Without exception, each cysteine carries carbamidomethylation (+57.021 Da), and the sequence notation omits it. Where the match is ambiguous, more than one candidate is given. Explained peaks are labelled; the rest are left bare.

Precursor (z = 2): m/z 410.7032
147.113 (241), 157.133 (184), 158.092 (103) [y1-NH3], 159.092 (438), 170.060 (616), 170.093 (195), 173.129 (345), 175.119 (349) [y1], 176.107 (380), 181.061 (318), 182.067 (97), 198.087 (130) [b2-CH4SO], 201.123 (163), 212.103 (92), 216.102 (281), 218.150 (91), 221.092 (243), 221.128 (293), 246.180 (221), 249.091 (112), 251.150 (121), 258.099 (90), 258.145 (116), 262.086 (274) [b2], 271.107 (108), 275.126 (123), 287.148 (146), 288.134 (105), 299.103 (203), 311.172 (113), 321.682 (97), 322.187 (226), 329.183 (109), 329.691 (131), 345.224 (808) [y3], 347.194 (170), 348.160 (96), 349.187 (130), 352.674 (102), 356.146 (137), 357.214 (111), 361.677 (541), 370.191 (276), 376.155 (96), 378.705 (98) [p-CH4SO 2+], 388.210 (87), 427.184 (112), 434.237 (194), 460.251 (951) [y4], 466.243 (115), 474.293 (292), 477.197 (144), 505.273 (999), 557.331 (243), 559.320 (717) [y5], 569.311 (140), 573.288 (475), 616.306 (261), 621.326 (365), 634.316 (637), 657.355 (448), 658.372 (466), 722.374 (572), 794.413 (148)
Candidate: NM(ox)VDGIR [0.98]
PTMs: oxidation on M2; Formula: C32H57N11O12S; Monoisotopic mass: 819.3909 Da; Intensity explained: 20%; Backbone bonds with an ion: 4 of 6; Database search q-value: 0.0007; Protein match: Putative N-acetylneuraminic acid synthetase (neuB, Q6MMF1); Protein positions: 271-277; Neutral mass: 819.392 Da; Order taken from the database: N1-M2, G5-I6
Probable co-eluting peptide: VTM(ox)VEVK [z=2] - y1 147.11, b2 201.12, y2 246.18, b3 348.16, y4 474.29, y5 621.33, y6 722.37

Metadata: Sample conditions: organism: Bdellovibrio bacteriovorus; material: cells; extract: whole cell extract; method: Q Exactive, HCD, 120 min gradient. The peptides come from proteins digested with trypsin. Which fragmentation method? HCD.